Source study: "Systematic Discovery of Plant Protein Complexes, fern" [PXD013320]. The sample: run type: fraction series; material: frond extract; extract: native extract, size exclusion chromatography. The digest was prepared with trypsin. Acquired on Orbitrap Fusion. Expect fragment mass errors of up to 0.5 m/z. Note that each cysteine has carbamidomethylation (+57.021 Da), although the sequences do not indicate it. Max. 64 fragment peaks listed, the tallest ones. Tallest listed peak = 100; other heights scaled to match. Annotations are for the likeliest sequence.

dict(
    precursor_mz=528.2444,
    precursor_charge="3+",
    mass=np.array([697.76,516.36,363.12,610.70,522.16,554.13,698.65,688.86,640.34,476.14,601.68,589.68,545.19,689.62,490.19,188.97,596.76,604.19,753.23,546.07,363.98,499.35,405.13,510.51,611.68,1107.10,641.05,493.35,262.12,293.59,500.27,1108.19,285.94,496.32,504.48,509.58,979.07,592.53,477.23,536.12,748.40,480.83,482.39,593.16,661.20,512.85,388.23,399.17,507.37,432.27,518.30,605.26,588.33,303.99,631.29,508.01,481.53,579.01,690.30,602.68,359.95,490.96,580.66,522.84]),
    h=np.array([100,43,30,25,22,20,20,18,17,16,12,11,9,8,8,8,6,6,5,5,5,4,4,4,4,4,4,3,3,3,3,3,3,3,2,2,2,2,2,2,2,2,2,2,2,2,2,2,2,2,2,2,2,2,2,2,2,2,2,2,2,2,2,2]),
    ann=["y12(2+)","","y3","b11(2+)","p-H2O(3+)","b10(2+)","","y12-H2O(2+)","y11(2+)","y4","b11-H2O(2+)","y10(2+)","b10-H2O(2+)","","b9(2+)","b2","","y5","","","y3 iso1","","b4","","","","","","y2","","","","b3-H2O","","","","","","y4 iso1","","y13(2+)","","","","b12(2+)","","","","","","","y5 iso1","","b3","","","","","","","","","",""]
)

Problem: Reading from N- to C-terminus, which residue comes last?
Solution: R = arginine.

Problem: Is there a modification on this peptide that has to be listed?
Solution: Nope.

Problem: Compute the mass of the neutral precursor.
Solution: A neutral mass of 1581.711 Da follows from (m/z − 1.00728) × 3.

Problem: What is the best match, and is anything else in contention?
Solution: {"STDTSKDEDQITSR": "very strong, 99%"}